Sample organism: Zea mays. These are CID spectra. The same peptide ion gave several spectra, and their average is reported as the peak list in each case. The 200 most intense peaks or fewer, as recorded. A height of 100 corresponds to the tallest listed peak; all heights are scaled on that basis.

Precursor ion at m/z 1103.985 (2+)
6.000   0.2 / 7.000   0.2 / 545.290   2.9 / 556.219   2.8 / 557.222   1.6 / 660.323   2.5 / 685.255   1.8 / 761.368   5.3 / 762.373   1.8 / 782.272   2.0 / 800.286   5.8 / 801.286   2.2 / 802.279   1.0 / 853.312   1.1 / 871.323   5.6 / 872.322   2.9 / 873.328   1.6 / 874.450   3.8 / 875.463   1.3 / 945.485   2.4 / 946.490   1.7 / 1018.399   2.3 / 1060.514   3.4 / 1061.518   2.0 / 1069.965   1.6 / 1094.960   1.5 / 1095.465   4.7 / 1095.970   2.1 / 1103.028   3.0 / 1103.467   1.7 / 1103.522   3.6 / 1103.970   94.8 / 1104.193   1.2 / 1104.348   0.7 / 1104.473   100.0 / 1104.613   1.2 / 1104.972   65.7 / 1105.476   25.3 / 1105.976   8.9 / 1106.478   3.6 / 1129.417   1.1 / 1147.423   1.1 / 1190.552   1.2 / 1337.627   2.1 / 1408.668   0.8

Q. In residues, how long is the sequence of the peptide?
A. Length: 19 residues.

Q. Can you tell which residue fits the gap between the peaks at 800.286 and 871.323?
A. Observed difference: 71.037. Matching residue: alanine (A). Residue mass: 71.037.

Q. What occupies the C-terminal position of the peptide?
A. Arginine, R.

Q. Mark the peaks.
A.
* 545.290 = y4
* 660.323 = y5 +D
* 761.368 = y6 +T
* 874.450 = y7 +L
* 945.485 = y8 +A
* 1060.514 = y9 +D
* 556.219 = b5
* 685.255 = b6 +E
* 800.286 = b7 +D
* 871.323 = b8 +A
* 1018.399 = b9 +F
* 1147.423 = b10 +E
* 782.272 = b7-18
* 853.312 = b8-18
* 1129.417 = b10-18
* 1094.960 = precursor-18(2+)
* 1095.465 = precursor-17(2+)
* 1103.970 = precursor(2+)
* 557.222 = b5 iso1
* 762.373 = y6 iso1
* 801.286 = b7 iso1
* 802.279 = b7 iso2
* 872.322 = b8 iso1
* 873.328 = b8 iso2
* 875.463 = y7 iso1
* 946.490 = y8 iso1
* 1061.518 = y9 iso1
* 1095.970 = precursor-17(2+) iso1
* 1104.473 = precursor(2+) iso1
* 1104.972 = precursor(2+) iso2
* 1105.476 = precursor(2+) iso3

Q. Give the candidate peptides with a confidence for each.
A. APEEEEDAFEDALTDEQLR (0.99)

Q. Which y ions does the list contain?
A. y4, y5, y6, y7, y8 and y9.

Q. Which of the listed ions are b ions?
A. b5, b6, b7, b8, b9 and b10.

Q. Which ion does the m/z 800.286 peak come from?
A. The m/z 800.286 peak is b7, meaning the first 7 residues (APEEEED), charge 1+.